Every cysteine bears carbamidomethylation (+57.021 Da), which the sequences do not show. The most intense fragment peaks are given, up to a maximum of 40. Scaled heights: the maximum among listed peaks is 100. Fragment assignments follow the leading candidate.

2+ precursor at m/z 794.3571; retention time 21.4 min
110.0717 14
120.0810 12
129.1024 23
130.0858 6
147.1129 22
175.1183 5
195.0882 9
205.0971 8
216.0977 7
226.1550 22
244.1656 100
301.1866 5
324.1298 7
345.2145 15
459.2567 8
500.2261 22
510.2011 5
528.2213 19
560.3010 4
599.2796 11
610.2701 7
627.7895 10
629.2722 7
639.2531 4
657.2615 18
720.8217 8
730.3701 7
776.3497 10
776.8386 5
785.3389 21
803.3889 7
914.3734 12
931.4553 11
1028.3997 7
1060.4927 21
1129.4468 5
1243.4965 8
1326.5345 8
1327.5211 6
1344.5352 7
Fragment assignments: 244.1656 y2; 129.1024 y1-H2O; 500.2261 a5; 147.1129 y1; 226.1550 y2-H2O; 1060.4927 y9; 528.2213 b5; 657.2615 b6; 345.2145 y3; 110.0717 imm. H; 914.3734 b8; 120.0810 imm. F; 931.4553 y8; 599.2796 y10(2+); 627.7895 y11(2+); 195.0882 internal GH; 720.8217 y13(2+); 205.0971 b2; 1326.5345 b12-H2O; 1243.4965 b11; 459.2567 y4; 629.2722 a6; 803.3889 y7; 1028.3997 b9; 324.1298 internal EGH; 1344.5352 b12; 216.0977 internal NT; 1327.5211 b12-NH3; 130.0858 y1-NH3; 1129.4468 b10; 639.2531 b6-H2O; 560.3010 y5
Likeliest peptide: FGEGHEQENTNTPK
Certainty: secure, 99%
PTMs: none; Chemical formula: C66H98N20O26; Precursor mass error: +2.2 ppm; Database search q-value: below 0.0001; Observed mass: 1586.700 Da

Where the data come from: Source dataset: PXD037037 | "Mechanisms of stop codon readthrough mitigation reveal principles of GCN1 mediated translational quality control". Species listed for the study: Caenorhabditis elegans and Homo sapiens. Protease: trypsin. Tandem mass spectra were obtained on Q Exactive HF by means of HCD fragmentation.